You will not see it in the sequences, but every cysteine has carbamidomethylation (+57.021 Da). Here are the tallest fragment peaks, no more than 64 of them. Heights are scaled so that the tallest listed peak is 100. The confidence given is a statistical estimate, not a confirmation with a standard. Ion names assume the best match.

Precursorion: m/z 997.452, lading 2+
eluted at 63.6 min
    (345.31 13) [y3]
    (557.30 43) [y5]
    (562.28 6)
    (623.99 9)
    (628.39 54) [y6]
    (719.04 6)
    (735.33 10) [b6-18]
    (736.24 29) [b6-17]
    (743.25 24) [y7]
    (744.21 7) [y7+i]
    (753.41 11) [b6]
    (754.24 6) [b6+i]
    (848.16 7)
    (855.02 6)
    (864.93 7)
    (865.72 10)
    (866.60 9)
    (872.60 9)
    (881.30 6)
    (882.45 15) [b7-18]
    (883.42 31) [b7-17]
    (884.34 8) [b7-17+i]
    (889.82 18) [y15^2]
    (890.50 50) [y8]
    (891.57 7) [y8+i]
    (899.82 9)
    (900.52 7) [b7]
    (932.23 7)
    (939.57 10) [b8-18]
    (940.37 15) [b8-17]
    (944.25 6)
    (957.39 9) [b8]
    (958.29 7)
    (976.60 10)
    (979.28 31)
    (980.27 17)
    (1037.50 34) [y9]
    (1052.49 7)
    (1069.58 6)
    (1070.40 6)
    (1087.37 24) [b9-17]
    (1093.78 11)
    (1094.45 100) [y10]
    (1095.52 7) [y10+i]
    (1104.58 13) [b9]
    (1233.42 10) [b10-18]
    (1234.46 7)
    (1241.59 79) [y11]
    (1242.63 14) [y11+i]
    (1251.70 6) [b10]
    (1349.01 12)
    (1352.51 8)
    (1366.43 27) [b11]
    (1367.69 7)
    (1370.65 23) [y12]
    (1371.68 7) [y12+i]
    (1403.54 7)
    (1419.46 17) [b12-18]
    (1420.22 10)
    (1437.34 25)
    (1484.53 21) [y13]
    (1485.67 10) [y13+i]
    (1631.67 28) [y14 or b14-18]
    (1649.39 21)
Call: TNFFNEFGFFDAPDPTK (confidence 0.99)
Chemical formula: C95H124N20O28; Theoretical neutral mass: 1992.8894 Da; Intensity explained: 73%; Bonds covered: 11 of 16; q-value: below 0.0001

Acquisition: Sample: Verticillium longisporum. Sample details: strain: Vl43; material: culture supernatant (exoproteome); medium: simulated xylem medium; time: 4 days in test medium after 4 days pre-culture. Proteins were subjected to digestion with trypsin. Which instrument and fragmentation? LTQ Orbitrap Velos and CID. Low-resolution MS/MS; allow 0.5 m/z on fragment masses.